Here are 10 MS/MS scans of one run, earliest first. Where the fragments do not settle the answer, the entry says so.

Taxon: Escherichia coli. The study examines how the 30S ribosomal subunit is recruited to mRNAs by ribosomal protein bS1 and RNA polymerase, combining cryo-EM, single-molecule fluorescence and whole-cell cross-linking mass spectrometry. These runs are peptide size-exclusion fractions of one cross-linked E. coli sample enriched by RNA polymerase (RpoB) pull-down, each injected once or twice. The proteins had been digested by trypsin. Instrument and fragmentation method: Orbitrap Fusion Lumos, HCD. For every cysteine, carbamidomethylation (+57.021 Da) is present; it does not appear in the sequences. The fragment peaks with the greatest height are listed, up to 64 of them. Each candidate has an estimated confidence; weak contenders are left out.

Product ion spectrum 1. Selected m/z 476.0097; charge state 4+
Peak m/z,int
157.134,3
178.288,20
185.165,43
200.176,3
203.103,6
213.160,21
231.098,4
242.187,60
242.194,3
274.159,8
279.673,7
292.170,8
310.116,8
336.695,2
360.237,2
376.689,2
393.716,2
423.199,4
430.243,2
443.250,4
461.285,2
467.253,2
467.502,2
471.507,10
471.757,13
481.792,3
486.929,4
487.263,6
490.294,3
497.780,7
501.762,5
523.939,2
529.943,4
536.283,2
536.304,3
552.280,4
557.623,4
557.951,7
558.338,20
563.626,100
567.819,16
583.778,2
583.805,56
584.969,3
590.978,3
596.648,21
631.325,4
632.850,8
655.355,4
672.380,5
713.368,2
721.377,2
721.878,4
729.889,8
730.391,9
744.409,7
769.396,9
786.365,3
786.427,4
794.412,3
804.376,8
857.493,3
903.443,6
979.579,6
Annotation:
360.237: y3 +GRK
461.285: y4 +T
558.338: y5 +P
279.673: y5++
672.380: y6 +N
336.695: y6++
786.427: y7 +N
393.716: y7++
536.304: y10++ +SVV
729.889: y14++
486.929: y14+++
794.412: y15++ +E
529.943: y15+++
563.626: y16+++ +T
596.648: y17+++ +V
213.160: b2 +IV
443.250: b4 +TE
655.355: y6-NH3
769.396: y7-NH3
721.377: y14-NH3++
185.165: a2
471.507: p-H2O++++
471.757: p-NH3++++
203.103: internal TE-CO
231.098: internal TE
487.263: y14+++ iso1
721.878: y14-NH3++ iso1
730.391: y14++ iso1
First choice: IVTEGDKSSVVNNPTGRK - confident, 99%

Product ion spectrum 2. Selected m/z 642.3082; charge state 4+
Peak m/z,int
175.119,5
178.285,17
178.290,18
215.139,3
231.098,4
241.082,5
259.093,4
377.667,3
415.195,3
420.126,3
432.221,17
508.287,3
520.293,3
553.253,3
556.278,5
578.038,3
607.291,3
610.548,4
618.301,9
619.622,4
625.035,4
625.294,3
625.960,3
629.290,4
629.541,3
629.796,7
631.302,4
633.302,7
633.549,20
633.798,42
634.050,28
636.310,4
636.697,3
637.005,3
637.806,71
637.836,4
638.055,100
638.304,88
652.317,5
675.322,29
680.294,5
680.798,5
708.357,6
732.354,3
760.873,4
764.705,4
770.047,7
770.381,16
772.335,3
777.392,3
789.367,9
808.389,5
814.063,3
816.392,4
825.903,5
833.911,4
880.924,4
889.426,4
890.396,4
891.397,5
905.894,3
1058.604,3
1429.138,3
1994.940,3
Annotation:
175.119: y1 +R
432.221: y3 +QE
618.301: y4 +W
675.322: y5 +G
789.367: y6 +N
708.357: y11++
833.911: y13++ +NH
556.278: y13+++
732.354: y17+++
770.047: y18+++ +L
259.093: b2 +EE
889.426: b14++
631.302: b15+++ +N
415.195: y3-NH3
772.335: y6-NH3
241.082: b2-H2O
816.392: b13-H2O++
880.924: b14-NH3++
231.098: a2
637.806: p-H2O++++
638.055: p-NH3++++
508.287: internal HLKE
638.304: p-NH3++++ iso1
770.381: y18+++ iso1
First choice: EELERENNHLKEQQNGWQER - probable, 90%

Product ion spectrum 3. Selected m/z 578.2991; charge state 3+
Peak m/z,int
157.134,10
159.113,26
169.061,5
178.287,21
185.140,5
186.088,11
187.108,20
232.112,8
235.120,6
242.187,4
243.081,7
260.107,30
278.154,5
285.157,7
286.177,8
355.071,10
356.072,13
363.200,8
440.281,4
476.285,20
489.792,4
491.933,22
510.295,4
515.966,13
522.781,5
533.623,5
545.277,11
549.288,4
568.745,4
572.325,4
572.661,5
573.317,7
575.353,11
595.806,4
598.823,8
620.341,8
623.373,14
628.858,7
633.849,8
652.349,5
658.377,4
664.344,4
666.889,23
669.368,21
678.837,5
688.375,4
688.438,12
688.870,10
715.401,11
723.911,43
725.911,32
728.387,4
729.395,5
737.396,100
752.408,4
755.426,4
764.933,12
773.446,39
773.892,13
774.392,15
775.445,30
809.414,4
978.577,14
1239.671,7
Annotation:
278.154: y2 +MK
755.426: y7
1239.671: y11
620.341: y11++
688.870: y12++ +H
737.396: y13++ +P
491.933: y13+++
545.277: y14+++ +C
260.107: b2 +VC
678.837: b12++
728.387: y13-H2O++
232.112: a2
First choice: VCPHSFLHGHALVMK - probable, 90%

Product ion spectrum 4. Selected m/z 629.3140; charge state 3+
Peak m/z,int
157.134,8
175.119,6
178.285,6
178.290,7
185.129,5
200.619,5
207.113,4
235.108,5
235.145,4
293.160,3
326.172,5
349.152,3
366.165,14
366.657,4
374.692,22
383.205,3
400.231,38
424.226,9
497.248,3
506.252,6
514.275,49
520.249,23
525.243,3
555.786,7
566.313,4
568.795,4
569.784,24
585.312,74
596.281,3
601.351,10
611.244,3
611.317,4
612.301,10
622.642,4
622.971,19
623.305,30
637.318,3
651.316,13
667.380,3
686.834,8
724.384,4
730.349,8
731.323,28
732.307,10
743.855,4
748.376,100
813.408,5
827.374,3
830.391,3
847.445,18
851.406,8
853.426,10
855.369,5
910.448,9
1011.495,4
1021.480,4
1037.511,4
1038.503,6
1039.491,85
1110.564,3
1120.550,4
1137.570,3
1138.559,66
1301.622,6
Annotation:
175.119: y1 +R
400.231: y3 +PQ
200.619: y3++
514.275: y4 +N
585.312: y5 +A
293.160: y5++
748.376: y6 +Y
374.692: y6++
847.445: y7 +V
424.226: y7++
851.406: y15++
185.129: b2 +AL
566.313: b5 +LMH
724.384: b7 +GT
853.426: b8 +E
910.448: b9 +G
1039.491: b10 +E
520.249: b10++
1138.559: b11 +V
569.784: b11++
1301.622: b12 +Y
651.316: b12++
686.834: b13++ +A
743.855: b14++ +N
383.205: y3-NH3
497.248: y4-NH3
1021.480: b10-H2O
1120.550: b11-H2O
157.134: a2
1011.495: a10
1110.564: a11
623.305: p-H2O+++
207.113: internal YA-CO
235.108: internal YA
349.152: internal YAN
First choice: ALLMHGTEGEVYANPQR - confident, 99%

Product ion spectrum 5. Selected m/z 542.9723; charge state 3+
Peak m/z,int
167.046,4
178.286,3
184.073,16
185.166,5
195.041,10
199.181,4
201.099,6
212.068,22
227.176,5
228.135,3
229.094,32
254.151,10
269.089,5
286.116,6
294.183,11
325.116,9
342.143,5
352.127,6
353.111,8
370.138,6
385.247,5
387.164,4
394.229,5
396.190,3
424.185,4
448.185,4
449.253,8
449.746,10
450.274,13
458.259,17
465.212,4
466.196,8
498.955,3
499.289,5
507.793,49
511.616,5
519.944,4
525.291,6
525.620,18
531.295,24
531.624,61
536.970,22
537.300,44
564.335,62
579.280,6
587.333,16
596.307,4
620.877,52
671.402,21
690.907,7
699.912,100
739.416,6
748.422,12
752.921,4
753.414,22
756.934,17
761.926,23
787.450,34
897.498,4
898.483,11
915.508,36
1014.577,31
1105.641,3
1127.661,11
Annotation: no assignments
First choice: unassigned

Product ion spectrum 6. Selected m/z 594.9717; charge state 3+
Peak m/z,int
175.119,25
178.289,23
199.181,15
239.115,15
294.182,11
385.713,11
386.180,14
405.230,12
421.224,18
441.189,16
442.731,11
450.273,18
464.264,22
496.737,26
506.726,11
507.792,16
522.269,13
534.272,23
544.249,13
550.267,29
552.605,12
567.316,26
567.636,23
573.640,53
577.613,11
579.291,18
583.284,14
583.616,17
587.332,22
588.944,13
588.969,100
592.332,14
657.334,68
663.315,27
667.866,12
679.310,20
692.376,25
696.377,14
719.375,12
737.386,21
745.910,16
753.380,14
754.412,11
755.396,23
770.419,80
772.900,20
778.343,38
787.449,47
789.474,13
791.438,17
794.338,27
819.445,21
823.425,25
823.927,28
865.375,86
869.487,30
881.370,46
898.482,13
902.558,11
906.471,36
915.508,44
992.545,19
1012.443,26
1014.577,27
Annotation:
175.119: y1 +R
464.264: y4 +AFA
579.291: y5 +D
692.376: y6 +L
791.438: y7 +V
906.471: y8 +D
522.269: y9++ +H
772.900: y13++
823.425: y14++ +T
239.115: b2 +HT
496.737: b8++
573.640: p-CH4SO+++
588.969: p-H2O+++
823.927: y14++ iso1
First choice: HTIQM(+15.99)LHDVLDAFAR - confident, 99%

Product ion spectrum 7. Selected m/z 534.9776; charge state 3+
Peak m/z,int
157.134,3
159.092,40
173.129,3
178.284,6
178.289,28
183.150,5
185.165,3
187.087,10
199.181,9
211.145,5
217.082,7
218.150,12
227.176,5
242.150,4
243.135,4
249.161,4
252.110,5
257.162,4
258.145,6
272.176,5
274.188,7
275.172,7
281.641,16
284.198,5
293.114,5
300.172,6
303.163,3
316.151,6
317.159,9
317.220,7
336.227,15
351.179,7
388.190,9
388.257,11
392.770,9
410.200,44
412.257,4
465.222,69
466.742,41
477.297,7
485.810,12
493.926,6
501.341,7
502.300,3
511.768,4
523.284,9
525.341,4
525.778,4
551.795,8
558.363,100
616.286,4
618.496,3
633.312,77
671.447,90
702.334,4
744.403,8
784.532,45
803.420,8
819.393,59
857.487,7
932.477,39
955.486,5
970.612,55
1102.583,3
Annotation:
275.172: y2 +QK
388.257: y3 +L
501.341: y4 +L
558.363: y5 +G
671.447: y6 +I
336.227: y6++
784.532: y7 +L
392.770: y7++
970.612: y8 +W
485.810: y8++
252.110: b2 +NH
351.179: b3 +V
465.222: b4 +N
281.641: b5++ +P
633.312: b6 +A
317.159: b6++
819.393: b7 +W
410.200: b7++
932.477: b8 +L
466.742: b8++
523.284: b9++ +I
1102.583: b10 +G
551.795: b10++
257.162: y2-H2O
258.145: y2-NH3
477.297: y8-NH3++
616.286: b6-NH3
199.181: internal LI-CO
227.176: internal LI
242.150: internal LQ
272.176: internal WL-CO
284.198: internal LIG
300.172: internal WL
412.257: internal GLLQ
159.092: imm. W
First choice: NHVNPAWLIGLLQK - confident, 99%

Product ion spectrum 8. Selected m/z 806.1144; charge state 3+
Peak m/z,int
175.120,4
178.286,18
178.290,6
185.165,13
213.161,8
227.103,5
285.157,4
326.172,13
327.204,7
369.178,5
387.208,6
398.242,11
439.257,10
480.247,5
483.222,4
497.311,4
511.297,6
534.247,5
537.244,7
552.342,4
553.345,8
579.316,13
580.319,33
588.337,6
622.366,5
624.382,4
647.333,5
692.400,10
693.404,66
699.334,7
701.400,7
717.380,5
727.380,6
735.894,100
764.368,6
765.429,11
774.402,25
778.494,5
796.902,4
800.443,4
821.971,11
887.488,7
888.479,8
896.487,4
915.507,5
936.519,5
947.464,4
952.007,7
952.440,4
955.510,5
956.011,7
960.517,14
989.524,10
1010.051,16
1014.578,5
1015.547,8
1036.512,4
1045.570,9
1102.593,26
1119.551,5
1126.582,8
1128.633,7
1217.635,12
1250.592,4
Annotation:
588.337: y5
717.380: y6 +E
774.402: y7 +G
887.488: y8 +L
1015.547: y9 +Q
1128.633: y10 +L
896.487: y16++
960.517: y17++ +Q
1010.051: y18++ +V
1045.570: y19++ +A
1102.593: y20++ +N
213.161: b2 +LV
327.204: b3 +N
398.242: b4 +A
497.311: b5 +V
701.400: b13++
765.429: b14++ +Q
821.971: b15++ +L
952.007: y17-NH3++
692.400: b13-H2O++
185.165: a2
800.443: p-NH3+++
285.157: internal VNA
First choice: LVNAVQQDVHAILQLGEAQIEK - confident, 99%

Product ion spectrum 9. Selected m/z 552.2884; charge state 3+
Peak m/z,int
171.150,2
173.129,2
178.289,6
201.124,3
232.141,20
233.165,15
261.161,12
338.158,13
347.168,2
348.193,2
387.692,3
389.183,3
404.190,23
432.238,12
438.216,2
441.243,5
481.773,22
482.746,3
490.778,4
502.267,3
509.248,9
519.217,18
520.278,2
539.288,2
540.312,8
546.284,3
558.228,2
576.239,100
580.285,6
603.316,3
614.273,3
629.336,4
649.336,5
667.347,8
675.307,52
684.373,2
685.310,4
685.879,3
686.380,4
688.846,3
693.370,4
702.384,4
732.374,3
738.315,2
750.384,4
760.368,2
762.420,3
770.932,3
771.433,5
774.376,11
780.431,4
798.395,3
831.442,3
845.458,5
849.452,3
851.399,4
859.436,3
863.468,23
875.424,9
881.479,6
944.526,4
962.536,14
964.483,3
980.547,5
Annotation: no assignments
First choice: unidentified

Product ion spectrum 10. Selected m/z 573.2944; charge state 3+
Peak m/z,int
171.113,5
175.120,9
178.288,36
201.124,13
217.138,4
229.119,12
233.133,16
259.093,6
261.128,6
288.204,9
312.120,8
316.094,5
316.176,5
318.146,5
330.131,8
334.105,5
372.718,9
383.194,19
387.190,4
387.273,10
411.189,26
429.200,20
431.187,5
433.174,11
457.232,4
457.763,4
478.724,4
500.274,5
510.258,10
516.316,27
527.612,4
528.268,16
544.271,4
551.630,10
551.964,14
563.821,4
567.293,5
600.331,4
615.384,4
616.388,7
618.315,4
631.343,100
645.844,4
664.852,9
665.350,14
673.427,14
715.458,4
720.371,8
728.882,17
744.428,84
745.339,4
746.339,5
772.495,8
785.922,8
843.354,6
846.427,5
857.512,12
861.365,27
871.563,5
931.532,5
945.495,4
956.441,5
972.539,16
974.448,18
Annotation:
175.120: y1 +R
516.316: y4 +LID
631.343: y5 +D
316.176: y5++
744.428: y6 +L
372.718: y6++
972.539: y8 +EV
974.448: b8
544.271: b9++ +L
478.724: b8-H2O++
567.293: p-H2O+++
457.232: internal EVLD
First choice: ACRTEQEVLDLIDR - likely, 80% or another sequence or form - unlikely, 20%